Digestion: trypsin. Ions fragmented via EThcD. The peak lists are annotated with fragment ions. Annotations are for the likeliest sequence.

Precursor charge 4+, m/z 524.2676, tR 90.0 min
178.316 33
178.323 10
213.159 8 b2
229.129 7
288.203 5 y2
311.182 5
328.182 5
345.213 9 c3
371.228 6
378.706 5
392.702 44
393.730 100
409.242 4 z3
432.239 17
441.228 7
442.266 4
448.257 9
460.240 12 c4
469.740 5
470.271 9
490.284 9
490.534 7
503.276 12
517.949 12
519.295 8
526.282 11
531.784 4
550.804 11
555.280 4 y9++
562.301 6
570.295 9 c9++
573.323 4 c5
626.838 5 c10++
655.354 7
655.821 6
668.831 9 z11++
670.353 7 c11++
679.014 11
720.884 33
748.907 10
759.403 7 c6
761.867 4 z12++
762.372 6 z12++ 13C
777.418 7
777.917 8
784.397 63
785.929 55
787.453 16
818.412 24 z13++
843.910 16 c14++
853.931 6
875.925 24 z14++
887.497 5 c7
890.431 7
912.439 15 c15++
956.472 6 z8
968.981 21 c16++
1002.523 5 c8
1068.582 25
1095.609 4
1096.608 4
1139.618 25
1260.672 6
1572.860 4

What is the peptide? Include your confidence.
VLDDLWKDHLSTMDHLR
Confidence: secure, 99%
Probably mixed in: GHVTIFEPGLAAMVK [z=3] - y4 448.257, y5 519.295, b6 655.354, b7 784.397